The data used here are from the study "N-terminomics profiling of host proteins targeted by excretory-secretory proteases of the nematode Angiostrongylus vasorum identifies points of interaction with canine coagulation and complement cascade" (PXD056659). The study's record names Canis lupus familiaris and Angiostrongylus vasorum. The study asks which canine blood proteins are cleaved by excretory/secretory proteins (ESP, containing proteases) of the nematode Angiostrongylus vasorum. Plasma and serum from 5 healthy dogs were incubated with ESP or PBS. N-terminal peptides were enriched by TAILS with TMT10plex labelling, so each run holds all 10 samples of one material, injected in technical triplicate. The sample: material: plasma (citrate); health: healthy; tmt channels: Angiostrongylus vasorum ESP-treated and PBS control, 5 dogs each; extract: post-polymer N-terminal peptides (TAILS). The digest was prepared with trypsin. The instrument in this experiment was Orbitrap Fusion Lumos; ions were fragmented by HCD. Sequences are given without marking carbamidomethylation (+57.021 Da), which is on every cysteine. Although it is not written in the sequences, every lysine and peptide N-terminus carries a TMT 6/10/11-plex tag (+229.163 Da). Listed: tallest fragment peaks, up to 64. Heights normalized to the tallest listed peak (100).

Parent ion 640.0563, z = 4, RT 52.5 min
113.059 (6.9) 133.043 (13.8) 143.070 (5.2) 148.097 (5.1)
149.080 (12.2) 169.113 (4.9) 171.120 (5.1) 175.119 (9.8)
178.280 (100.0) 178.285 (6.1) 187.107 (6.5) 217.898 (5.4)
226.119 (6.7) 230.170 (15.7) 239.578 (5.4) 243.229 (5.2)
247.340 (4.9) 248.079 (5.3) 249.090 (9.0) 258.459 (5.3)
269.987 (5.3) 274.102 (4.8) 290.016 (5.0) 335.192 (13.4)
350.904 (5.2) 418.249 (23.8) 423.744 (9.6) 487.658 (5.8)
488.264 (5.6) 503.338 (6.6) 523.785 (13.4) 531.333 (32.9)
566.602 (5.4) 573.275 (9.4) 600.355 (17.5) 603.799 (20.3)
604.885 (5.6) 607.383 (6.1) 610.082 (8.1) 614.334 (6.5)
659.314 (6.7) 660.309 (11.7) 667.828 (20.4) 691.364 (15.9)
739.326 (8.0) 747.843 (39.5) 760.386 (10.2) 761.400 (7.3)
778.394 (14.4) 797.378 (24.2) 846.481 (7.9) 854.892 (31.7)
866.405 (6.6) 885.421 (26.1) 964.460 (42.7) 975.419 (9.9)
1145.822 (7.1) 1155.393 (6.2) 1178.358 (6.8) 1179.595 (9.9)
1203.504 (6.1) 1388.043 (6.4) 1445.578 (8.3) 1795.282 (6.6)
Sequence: STLCSADVCQCAEGKCPR (prob. 99%)
Modified residues: only the fixed ones
Chemical formula: C96[13C]8H175N29[15N]2O35S4
Error: +0.1 ppm
Matched intensity: 48%
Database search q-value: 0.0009
Neutral mass: 2556.196 Da
Peak identities:
imm(C(cam)): 133.043
y1: 175.119
tag ion: 230.170
int SAD: 274.102
b2: 418.249
y5++: 423.744
y6++: 488.264
a3: 503.338
y7++: 523.785
b3: 531.333
y8++: 603.799
y9-NH3++: 659.314
y9++: 667.828
b4: 691.364
y10-NH3++: 739.326
y10++: 747.843
b5-H2O: 760.386
b5: 778.394
y11++: 797.378
y5: 846.481
y12++: 854.892
b7: 964.460